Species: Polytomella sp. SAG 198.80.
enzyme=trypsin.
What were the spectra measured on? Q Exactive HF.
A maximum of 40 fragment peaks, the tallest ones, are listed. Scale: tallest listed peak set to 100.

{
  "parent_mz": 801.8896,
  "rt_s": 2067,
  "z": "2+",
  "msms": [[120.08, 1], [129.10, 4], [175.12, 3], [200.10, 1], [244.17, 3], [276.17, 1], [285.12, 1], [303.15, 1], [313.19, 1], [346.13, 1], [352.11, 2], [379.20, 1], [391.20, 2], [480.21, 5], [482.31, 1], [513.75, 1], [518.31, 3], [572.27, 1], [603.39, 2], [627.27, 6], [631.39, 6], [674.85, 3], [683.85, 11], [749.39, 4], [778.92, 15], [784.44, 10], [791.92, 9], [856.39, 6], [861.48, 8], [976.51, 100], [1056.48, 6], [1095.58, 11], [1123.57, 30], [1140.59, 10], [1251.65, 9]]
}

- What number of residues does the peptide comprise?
  Residues: 12.

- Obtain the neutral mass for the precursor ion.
  The expression (m/z − 1.00728) × 2 evaluates to 1601.765 Da.

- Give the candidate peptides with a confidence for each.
  1. YRVVLTEDFKDW(diox) | very likely

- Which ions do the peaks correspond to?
  - 120.08: imm F
- 276.17: internal FK
- 303.15: b2-NH3
- 346.13: internal TED
- 352.11: y2
- 391.20: internal DFK
- 480.21: y3
- 518.31: b4
- 603.39: a5
- 627.27: y4
- 631.39: b5
- 674.85: b11-H2O(2+)
- 683.85: b11(2+)
- 861.48: b7
- 976.51: b8
- 1095.58: a9
- 1123.57: b9

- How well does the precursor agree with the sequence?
  Using the theoretical m/z of 801.8936, one obtains an error of -4.9 ppm.

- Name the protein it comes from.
  Enoyl reductase (ER) domain-containing protein (PPAR00522_LOCUS15430, A0A7S0VAU5, Polytomella parva), residues 414 to 425.

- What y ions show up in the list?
  y2, y3 and y4.